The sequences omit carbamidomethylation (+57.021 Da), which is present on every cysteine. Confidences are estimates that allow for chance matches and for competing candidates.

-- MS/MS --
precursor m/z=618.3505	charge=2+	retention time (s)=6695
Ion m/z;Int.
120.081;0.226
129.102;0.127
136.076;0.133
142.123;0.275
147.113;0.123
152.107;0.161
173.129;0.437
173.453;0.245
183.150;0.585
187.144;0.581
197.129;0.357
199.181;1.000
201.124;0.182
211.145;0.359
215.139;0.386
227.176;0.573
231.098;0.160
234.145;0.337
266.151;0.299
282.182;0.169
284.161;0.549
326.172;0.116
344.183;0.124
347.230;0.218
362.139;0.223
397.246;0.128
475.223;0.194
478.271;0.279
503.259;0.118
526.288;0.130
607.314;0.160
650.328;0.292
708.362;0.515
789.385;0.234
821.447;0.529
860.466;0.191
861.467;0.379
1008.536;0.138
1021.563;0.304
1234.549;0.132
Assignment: LTSILTEMLSK - 99%
PTMs: none
Elemental formula: C54H98N12O18S
Theoretical neutral mass: 1234.6843 Da
Explained intensity: 45%
Cleavages seen: 8 of 10
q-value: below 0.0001
Protein's organism: Fusobacterium nucleatum
Order taken from the database: L1-T2, S3-I4
Peak assignments: 129.102 (y1-H2O) | 147.113 (y1) | 187.144 (a2) | 197.129 (b2-H2O) | 215.139 (b2) | 234.145 (y2) | 284.161 (b3-H2O) | 326.172 (internal LTE-H2O) | 344.183 (internal LTE) | 347.230 (y3) | 362.139 (internal TEM) | 397.246 (b4-H2O) | 475.223 (internal LTEM) | 478.271 (y4) | 607.314 (y5) | 708.362 (y6) | 821.447 (y7) | 1021.563 (y9)

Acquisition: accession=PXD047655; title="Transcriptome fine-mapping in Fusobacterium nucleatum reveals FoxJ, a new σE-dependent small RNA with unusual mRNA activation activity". Species of origin: Fusobacterium nucleatum subsp. nucleatum ATCC 23726. Sample conditions: strain: ATCC 23726; material: cells; genome: NZ_CP028109.1. Proteins were cut into peptides with trypsin. Note that the data were acquired on Orbitrap Fusion with HCD fragmentation.